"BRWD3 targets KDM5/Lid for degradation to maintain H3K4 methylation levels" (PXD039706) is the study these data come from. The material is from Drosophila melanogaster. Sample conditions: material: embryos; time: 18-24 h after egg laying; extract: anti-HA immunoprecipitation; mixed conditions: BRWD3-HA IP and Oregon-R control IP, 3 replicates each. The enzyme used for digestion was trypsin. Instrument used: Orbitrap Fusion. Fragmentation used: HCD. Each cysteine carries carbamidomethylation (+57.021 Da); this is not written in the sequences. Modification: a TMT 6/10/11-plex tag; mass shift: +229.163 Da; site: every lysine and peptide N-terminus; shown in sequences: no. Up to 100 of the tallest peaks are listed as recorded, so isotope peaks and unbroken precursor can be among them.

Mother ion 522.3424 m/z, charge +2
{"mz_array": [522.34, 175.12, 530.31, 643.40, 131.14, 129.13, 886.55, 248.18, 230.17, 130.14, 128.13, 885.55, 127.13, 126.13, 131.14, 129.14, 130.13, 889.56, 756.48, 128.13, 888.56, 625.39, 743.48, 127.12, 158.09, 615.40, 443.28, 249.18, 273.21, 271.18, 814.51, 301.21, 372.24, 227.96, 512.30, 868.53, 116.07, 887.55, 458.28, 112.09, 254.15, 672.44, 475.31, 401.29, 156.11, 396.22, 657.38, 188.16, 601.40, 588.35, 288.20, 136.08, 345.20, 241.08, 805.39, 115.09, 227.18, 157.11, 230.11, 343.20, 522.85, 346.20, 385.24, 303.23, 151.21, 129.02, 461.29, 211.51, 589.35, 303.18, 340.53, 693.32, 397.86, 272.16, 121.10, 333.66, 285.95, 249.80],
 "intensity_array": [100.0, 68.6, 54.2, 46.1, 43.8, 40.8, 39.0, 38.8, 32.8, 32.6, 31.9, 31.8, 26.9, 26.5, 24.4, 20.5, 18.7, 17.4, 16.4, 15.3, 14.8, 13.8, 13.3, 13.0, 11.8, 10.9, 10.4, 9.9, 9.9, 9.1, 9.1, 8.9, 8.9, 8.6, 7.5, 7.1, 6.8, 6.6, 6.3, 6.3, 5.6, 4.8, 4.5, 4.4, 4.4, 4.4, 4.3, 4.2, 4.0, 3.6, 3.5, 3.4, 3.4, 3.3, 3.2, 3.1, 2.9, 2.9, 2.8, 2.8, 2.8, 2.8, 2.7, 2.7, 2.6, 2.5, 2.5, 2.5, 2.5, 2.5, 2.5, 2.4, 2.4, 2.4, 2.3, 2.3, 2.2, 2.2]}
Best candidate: AAASIILR (prob. 99%)
Modifications: only the fixed ones
Molecular formula: C44[13C]4H87N12[15N]O12
Calculated mass: 1042.6702 Da
Cleavages seen: 7 of 7
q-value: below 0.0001
Precursor neutral mass: 1042.670 Da
Ions assigned:
mz,ion
112.09,immonium R-NH3
126.13,tag reporter
127.12,tag reporter
127.13,tag reporter
128.13,tag reporter
128.13,tag reporter
129.13,tag reporter
129.14,tag reporter
130.13,tag reporter
130.14,tag reporter
131.14,tag reporter
131.14,tag reporter
157.11,y1-H2O+
158.09,y1-NH3+
175.12,y1+
227.18,internal II
230.11,internal AAS
230.17,tag ion
254.15,internal ASI-H2O
271.18,y2-NH3+
272.16,internal ASI
273.21,a1+
288.20,y2+
301.21,b1+
343.20,internal AASI
372.24,b2+
385.24,internal ASII
401.29,y3+
443.28,b3+
512.30,b4-H2O+
522.34,precursor++
522.85,precursor++ isotope
530.31,b4+
601.40,y5+
615.40,a5+
625.39,b5-H2O+
643.40,b5+
672.44,y6+
743.48,y7+
756.48,b6+